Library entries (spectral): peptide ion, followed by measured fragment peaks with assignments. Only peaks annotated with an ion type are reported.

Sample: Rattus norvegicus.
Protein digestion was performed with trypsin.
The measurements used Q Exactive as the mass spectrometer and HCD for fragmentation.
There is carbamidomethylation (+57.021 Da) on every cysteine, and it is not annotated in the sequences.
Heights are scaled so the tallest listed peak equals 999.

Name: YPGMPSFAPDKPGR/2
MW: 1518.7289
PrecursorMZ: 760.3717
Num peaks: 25
155.081 158 int(PG)
158.093 26 y1-17
175.119 150 y1
185.091 29 int(PS)
233.130 109 a2
261.123 96 b2
286.120 123 int(PGM)
318.145 450 b3
329.191 126 y3
332.158 30 int(PSF)
341.183 38 int(PDK)
403.195 30 int(PSFA)
421.190 228 a4
449.185 181 b4
457.287 333 y4
536.279 67 y10^2+
669.368 189 y6
669.835 26 y13-18^2+
678.839 43 y13^2+
679.334 65 y13^2+ isotope
740.402 84 y7
887.472 56 y8
974.504 125 y9
1071.557 999 y10
1259.623 116 y12
Conf.: 0.99

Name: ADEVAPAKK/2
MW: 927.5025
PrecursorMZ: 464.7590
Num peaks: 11
147.113 669 y1
159.076 503 a2
187.072 999 b2
275.207 270 y2
297.193 439 int(PAK)
298.102 154 b3-18
316.114 626 b3
443.296 994 y4
514.334 821 y5
613.401 542 y6
742.443 245 y7
Conf.: 0.99

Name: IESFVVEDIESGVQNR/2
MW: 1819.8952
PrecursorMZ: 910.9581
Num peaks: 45
157.098 26 int(GV)
158.093 26 y1-17
175.119 82 y1
199.072 37 int(ES-18)
199.146 24 int(VV)
201.124 43 int(VE-28)
215.140 157 a2
217.082 36 int(ES)
219.150 52 int(FV-28)
229.119 29 int(VE)
243.134 329 b2
247.143 50 int(FV)
289.160 54 y2
312.154 173 b3-18
316.165 36 int(SFV-18)
330.166 159 b3
334.177 163 int(SFV)
346.139 93 int(ESF-18)
364.150 101 int(ESF)
399.208 27 y3-18
400.190 30 y3-17
417.219 162 y3
449.240 53 a4
459.224 148 b4-18
463.219 167 int(ESFV)
477.234 60 b4
516.289 38 y4
548.307 73 a5
558.292 56 b5-18
573.314 146 y5
576.302 110 b5
657.360 37 b6-18
660.342 240 y6
675.368 30 b6
789.384 341 y7
902.467 263 y8
919.447 42 b8
1017.496 394 y9
1128.534 50 y10-18
1129.521 56 y10-17
1146.535 729 y10
1245.604 999 y11
1344.671 274 y12
1491.737 72 y13
1578.780 152 y14
Conf.: 0.99

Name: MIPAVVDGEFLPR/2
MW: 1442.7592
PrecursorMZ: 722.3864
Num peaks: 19
158.091 51 y1-17
175.119 249 y1
217.137 755 a2
245.132 174 b2
255.146 56 y2-17
268.165 809 int(PAV)
272.171 209 y2
367.234 179 int(PAVV)
413.220 64 b4
482.262 150 int(PAVVD)
532.324 108 y4
600.326 308 y11^2+
661.370 65 y5
718.388 573 y6
833.414 772 y7
932.482 999 y8
1031.552 609 y9
1102.594 365 y10
1199.640 704 y11
Conf.: 0.99

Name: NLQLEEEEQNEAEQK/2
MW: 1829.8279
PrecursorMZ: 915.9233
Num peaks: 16
200.139 868 a2
228.134 546 b2
242.150 323 int(LQ)
259.092 147 int(EE)
275.173 155 y2
339.163 149 b3-17
356.192 999 b3
386.203 175 y3-18
475.254 276 y4
718.337 250 y6
975.439 250 y8
1104.474 277 y9
1233.519 309 y10
1344.556 183 y11-18
1362.554 590 y11
1475.642 504 y12
Conf.: 0.99